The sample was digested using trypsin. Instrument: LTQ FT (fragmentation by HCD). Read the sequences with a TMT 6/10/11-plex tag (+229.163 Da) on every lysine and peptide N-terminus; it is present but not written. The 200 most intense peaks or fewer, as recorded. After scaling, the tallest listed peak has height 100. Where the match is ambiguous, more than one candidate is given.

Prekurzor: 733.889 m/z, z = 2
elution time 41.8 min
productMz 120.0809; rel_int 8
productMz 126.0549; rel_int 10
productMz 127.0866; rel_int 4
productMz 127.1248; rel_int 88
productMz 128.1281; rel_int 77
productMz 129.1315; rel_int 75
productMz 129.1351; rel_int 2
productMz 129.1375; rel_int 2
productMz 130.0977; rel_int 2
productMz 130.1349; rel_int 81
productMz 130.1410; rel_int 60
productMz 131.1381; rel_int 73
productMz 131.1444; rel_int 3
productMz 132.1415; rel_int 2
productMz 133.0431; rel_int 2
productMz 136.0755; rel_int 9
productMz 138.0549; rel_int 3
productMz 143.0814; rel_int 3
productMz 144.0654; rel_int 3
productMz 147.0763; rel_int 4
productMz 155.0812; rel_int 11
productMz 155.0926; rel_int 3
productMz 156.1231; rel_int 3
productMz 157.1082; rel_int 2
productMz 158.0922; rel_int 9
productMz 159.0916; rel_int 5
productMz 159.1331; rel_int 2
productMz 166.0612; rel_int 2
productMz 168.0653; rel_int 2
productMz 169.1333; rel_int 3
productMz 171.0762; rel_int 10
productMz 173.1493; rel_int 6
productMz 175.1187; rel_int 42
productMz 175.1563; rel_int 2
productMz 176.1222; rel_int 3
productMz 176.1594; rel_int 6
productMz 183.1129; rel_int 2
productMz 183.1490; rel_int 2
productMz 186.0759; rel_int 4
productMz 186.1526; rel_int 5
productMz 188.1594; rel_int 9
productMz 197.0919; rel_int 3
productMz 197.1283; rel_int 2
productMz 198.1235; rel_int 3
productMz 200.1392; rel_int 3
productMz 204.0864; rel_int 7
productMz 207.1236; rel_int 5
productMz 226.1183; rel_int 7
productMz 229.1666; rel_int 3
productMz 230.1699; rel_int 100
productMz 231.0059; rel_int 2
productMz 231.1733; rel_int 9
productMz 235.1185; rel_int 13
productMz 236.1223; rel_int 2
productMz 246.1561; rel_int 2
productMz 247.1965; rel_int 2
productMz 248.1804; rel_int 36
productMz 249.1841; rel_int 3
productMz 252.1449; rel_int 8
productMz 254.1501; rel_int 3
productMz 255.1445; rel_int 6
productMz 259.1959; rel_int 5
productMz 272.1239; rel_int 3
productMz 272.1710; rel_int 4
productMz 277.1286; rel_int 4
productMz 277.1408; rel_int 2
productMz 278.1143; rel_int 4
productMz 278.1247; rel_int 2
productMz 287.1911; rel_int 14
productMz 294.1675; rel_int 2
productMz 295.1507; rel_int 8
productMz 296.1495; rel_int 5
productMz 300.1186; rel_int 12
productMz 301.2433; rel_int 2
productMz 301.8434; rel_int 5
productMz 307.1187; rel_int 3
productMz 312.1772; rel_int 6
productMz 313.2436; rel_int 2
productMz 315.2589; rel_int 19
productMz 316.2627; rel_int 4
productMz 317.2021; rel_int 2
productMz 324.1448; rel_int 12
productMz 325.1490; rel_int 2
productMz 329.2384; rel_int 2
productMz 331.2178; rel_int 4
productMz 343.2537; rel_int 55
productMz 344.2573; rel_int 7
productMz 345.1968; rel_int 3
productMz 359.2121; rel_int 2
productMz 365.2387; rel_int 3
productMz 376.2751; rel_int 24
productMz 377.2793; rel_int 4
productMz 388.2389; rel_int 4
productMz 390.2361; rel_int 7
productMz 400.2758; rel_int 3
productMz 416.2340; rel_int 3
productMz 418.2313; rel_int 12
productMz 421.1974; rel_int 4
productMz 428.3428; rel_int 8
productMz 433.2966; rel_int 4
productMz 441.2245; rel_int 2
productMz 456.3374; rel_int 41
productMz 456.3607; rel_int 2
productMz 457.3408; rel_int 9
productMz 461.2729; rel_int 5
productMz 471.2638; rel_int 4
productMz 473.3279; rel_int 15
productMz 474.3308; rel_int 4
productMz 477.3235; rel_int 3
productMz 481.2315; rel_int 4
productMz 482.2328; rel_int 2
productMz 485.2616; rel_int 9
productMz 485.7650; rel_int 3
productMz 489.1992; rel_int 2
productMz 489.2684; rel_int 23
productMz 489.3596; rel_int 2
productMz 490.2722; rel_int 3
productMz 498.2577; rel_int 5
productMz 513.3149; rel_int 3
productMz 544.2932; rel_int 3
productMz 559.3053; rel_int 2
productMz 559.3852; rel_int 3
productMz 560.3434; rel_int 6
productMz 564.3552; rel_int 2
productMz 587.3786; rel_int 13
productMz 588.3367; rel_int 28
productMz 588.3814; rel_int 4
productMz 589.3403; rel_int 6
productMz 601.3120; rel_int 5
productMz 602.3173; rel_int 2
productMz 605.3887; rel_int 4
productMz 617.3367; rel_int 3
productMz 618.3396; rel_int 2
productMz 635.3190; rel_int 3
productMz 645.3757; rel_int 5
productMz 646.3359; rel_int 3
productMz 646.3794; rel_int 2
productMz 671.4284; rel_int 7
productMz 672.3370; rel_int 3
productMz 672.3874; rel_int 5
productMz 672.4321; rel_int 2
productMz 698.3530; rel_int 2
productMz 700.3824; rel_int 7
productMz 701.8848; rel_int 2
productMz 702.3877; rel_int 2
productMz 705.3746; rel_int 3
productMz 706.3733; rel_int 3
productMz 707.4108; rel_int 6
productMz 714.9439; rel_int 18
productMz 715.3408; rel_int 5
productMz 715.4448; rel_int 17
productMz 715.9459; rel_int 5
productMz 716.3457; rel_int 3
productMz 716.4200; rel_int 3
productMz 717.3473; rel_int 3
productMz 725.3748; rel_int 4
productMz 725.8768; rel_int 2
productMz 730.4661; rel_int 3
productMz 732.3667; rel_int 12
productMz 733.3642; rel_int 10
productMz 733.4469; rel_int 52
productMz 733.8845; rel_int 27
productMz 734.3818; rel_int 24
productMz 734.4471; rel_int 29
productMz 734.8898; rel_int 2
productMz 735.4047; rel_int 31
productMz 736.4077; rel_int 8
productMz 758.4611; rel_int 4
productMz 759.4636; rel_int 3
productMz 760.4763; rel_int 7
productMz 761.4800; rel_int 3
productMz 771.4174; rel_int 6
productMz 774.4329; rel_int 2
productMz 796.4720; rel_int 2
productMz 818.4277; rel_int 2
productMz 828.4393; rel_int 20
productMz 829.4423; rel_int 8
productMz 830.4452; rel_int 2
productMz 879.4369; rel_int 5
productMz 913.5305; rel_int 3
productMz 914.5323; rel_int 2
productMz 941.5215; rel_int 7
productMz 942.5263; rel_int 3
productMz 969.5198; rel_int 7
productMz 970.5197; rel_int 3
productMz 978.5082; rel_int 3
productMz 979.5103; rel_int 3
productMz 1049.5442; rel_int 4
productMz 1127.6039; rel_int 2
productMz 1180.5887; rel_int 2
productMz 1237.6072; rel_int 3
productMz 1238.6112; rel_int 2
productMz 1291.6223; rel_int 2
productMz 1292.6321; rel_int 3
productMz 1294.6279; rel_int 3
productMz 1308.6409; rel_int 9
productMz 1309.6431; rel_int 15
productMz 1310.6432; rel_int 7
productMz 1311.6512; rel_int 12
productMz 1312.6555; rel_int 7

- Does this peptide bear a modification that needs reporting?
  None.

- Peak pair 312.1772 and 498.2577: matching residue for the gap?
  Gap: 186.0805 | Match: tryptophan (W) | Residue mass: 186.0793

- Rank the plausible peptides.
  {"GMAVFPHWHR": "99%"}

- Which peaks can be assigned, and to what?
  immonium F at 120.0809 | reporter ion at 127.1248 | reporter ion at 128.1281 | reporter ion at 129.1315 | reporter ion at 129.1351 | reporter ion at 129.1375 | reporter ion at 130.1349 | reporter ion at 130.1410 | reporter ion at 131.1381 | reporter ion at 131.1444 | reporter ion iso1 at 132.1415 | y1-H2O at 157.1082 | y1-NH3 at 158.0922 | immonium W at 159.0916 | y1 at 175.1187 | y1 iso1 at 176.1222 | cleaved tag at 230.1699 | cleaved tag iso1 at 231.1733 | a1 at 259.1959 | b1 at 287.1911 | y2-H2O at 294.1675 | y2-NH3 at 295.1507 | y2 at 312.1772 | a2 at 390.2361 | b2 at 418.2313 | int PHW at 421.1974 | a3 at 461.2729 | y3-NH3 at 481.2315 | y3-NH3 iso1 at 482.2328 | b7^2 at 485.2616 | b7^2 iso1 at 485.7650 | b3 at 489.2684 | b3 iso1 at 490.2722 | y3 at 498.2577 | a4 at 560.3434 | b4 at 588.3367 | b4 iso1 at 589.3403 | y4 at 635.3190 | y5-NH3 at 715.3408 | y5-NH3 iso1 at 716.3457 | prec-NH3^2 at 725.3748 | prec-NH3^2 iso1 at 725.8768 | prec^2 at 733.8845 | prec^2 iso1 at 734.3818 | prec^2 iso2 at 734.8898 | y6 at 879.4369 | a7 at 941.5215 | a7 iso1 at 942.5263 | b7 at 969.5198 | b7 iso1 at 970.5197 | y7 at 978.5082 | y7 iso1 at 979.5103 | y8 at 1049.5442 | y9 at 1180.5887

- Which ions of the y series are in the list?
  y1, y2, y3, y4, y6, y7, y8 and y9.